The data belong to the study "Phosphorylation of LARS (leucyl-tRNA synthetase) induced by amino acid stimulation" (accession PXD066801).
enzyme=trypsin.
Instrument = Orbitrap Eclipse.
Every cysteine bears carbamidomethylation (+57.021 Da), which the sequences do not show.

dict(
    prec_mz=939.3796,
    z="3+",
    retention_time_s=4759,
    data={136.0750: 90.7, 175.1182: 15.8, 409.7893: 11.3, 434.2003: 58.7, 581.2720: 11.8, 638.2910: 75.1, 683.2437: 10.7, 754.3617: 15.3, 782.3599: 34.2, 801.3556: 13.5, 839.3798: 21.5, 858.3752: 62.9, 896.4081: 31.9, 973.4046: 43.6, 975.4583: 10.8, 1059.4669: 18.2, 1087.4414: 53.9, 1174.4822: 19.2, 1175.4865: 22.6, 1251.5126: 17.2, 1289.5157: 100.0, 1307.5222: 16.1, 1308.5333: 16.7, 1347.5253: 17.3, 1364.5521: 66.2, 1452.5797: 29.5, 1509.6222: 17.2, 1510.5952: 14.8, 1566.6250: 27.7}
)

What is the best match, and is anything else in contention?
RGAYGGGYGGYDDYGGYNDGYGFGSDR
Certainty: very high, 99%

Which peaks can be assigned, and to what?
y1 at 175.1182, y4 at 434.2003, y5 at 581.2720, y6 at 638.2910, y7 at 801.3556, y8 at 858.3752, y9 at 973.4046, y10 at 1087.4414, y12 at 1307.5222, y13 at 1364.5521, b8 at 782.3599, b9 at 839.3798, b10 at 896.4081, b11 at 1059.4669, b12 at 1174.4822, b13 at 1289.5157, b14 at 1452.5797, b15 at 1509.6222, b16 at 1566.6250, y13-NH3 at 1347.5253, y14-NH3 at 1510.5952, a8 at 754.3617, immonium Y at 136.0750, b12 iso1 at 1175.4865, y12 iso1 at 1308.5333

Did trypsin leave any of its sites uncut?
Count: 1. Location: after R1.